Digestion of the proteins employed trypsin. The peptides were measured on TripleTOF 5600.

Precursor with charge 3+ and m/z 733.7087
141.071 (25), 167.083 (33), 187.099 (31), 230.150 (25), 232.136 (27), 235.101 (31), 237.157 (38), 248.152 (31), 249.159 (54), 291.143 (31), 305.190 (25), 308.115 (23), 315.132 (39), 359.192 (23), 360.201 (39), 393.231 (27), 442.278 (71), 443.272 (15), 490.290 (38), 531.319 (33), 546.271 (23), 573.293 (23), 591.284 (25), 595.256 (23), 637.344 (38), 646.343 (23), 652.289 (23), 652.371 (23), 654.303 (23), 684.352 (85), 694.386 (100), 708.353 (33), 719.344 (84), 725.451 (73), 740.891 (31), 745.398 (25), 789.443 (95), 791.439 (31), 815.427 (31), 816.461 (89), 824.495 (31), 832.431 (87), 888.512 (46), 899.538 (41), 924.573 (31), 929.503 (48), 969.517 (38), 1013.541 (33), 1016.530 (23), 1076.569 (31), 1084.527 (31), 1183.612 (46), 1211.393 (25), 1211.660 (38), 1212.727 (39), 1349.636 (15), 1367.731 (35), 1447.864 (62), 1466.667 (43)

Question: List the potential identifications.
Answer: LYQDAQLPSVDFQGFLETK
Reliability: 0.99
Alternatives: none

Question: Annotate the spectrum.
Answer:
ion	m/z
y4	490.290
y6	694.386
y8	969.517
y9	1084.527
y10	1183.612
y12(2+)	684.352
y13(2+)	740.891
b5	591.284
b6	719.344
b7	832.431
b9	1016.530
y2-H2O	230.150
y3-H2O	359.192
a2	249.159
int(QDA)	315.132

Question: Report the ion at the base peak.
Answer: The ion y6 accounts for m/z 694.386: the last 6 residues (GFLETK), charge 1+.